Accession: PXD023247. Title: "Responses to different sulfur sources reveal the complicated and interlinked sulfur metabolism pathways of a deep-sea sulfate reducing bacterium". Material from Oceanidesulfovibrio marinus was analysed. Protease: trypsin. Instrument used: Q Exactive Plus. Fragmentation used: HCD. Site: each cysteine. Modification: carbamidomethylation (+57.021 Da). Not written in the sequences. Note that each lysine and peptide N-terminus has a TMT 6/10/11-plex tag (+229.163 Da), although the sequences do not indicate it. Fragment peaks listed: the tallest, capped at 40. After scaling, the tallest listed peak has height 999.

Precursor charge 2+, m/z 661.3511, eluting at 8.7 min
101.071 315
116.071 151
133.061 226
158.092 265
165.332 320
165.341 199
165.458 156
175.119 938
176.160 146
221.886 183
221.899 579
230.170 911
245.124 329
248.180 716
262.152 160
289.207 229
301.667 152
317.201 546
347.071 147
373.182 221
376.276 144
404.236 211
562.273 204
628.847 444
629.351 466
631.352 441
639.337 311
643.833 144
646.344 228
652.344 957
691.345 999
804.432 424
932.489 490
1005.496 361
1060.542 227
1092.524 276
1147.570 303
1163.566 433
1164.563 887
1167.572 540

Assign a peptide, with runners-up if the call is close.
{"SSGTELQQSR": "very high"}

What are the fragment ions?
101.071 = imm Q | 158.092 = y1-17 | 175.119 = y1 | 230.170 = whole tag | 245.124 = y2-17 | 262.152 = y2 | 289.207 = a1 | 317.201 = b1 | 373.182 = y3-17 | 404.236 = b2 | 631.352 = y5 | 652.344 = precursor-18^2+ | 691.345 = b5 | 804.432 = b6 | 932.489 = b7 | 1005.496 = y9 | 1060.542 = b8 | 1147.570 = b9

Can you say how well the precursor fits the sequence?
We calculate m/z 661.3491, so the error is +3.0 ppm.

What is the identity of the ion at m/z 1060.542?
The peak at m/z 1060.542 belongs to b8, i.e. the first 8 residues (SSGTELQQ), charge 1+.

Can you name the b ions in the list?
b1, b2, b5, b6, b7, b8 and b9.

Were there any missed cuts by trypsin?
No missed sites.